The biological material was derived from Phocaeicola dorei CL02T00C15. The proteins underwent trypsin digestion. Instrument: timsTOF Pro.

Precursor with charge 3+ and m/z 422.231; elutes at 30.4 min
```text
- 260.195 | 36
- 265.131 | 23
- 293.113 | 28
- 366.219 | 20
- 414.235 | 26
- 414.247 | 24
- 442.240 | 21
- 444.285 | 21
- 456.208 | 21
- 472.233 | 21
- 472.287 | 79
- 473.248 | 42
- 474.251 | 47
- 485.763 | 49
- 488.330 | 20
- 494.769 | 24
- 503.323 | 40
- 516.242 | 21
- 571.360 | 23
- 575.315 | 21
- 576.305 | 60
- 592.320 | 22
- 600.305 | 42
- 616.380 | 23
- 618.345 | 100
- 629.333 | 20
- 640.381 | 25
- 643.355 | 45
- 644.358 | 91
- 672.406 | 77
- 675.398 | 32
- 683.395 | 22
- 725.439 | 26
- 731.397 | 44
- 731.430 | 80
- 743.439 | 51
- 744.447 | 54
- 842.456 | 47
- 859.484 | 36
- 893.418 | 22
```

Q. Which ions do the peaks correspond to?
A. 260.195 (y(2) +LK), 503.323 (y(4) +KD), 618.345 (y(5) +D), 731.430 (y(6) +I), 366.219 (y(6)++), 859.484 (y(7) +Q), 494.769 (y(8)++ +E), 576.305 (y(9)++ +Y), 842.456 (y(7)-NH3), 485.763 (y(8)-H2O++), 516.242 (b(4)-H2O), 629.333 (b(5)-H2O)

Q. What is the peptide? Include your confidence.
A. IYEQIDKDLK (prob. 99%)

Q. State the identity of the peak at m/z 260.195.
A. Peak m/z 260.195 -> y(2): the last 2 residues (LK), charge 1+.